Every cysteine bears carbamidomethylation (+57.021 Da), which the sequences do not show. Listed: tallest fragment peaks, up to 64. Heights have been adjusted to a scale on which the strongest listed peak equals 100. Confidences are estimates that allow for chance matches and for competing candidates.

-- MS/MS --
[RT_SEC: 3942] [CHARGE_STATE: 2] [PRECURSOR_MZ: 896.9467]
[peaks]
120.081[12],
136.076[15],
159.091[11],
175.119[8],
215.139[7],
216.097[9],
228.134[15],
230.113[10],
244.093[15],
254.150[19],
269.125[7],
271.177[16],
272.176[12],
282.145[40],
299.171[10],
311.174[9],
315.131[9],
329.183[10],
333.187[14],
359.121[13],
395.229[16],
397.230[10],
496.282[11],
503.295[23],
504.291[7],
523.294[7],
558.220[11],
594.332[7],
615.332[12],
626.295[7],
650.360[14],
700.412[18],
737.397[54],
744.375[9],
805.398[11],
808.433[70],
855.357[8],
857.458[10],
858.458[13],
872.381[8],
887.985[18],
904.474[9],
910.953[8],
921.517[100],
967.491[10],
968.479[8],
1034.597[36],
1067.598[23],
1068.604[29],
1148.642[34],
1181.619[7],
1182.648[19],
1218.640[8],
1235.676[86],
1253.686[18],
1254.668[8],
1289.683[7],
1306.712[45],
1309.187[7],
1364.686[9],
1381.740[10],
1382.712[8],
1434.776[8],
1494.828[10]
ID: GDADQASNILASFGLSAR [0.99]
Monoisotopic mass: 1791.8751 Da
Error: +2.1 ppm
Backbone bonds with an ion: 13 of 17
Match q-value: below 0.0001
Measured neutral mass: 1791.879 Da
Stretches of unproven order: G1-A3, G14-L15, S16-A17
Labelled peaks: 175.119 = y1; 333.187 = y3; 503.295 = y5; 650.360 = y6; 737.397 = y7; 808.433 = y8; 921.517 = y9; 1034.597 = y10; 1148.642 = y11; 1235.676 = y12; 1306.712 = y13; 1434.776 = y14; 244.093 = b3; 359.121 = b4; 558.220 = b6; 872.381 = b9; 1218.640 = y12-NH3; 1289.683 = y13-NH3; 855.357 = b9-NH3; 216.097 = a3; 228.134 = int. NI; 315.131 = int. ADQ; 329.183 = int. GLSA; 120.081 = F immonium

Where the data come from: The sample was taken from Homo sapiens. The digestion used trypsin. Precursors were fragmented using HCD; instrument: Orbitrap Fusion Lumos.